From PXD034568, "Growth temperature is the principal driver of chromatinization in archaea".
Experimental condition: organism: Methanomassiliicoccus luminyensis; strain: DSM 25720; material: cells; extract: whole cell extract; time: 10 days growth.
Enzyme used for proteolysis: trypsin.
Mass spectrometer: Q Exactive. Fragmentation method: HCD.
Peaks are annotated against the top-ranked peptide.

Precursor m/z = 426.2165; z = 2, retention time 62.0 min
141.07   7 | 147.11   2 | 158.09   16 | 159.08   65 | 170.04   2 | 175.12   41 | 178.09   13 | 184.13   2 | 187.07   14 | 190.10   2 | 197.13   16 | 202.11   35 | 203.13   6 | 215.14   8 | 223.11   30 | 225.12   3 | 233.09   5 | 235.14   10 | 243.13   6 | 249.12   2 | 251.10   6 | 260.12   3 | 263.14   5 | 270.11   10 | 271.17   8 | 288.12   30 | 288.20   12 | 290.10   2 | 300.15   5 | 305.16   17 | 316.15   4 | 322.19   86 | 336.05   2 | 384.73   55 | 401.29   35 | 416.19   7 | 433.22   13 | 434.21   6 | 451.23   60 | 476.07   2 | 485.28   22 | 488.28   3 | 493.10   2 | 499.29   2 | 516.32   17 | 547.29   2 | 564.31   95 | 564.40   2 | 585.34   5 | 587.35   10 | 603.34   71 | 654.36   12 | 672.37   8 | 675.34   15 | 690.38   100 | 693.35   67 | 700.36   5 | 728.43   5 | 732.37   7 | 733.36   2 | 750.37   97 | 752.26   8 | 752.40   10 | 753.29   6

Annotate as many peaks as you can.
175.12 (y1 +R), 322.19 (y2 +F), 451.23 (y3 +E), 564.31 (y4 +I), 693.35 (y5 +E), 750.37 (y6 +G), 159.08 (b2 +TG), 288.12 (b3 +E), 158.09 (y1-17), 305.16 (y2-17), 433.22 (y3-18), 547.29 (y4-17), 675.34 (y5-18), 732.37 (y6-18), 141.07 (b2-18), 270.11 (b3-18), 260.12 (a3), 187.07 (internal GE), 215.14 (internal EI-28), 225.12 (internal EI-18), 243.13 (internal EI), 300.15 (internal GEI)

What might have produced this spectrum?
1) TGEIEFR: 0.99

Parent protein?
Replication factor C small subunit (rfc, R9T965, Methanomassiliicoccus intestinalis), residues 248 to 254 (shared; other genes: 1).

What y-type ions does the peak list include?
y1, y2, y3, y4, y5 and y6.

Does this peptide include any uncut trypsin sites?
Missed sites: 0.

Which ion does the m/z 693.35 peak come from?
The peak at m/z 693.35 is assigned to y5, which represents the last 5 residues (EIEFR), charge 1+.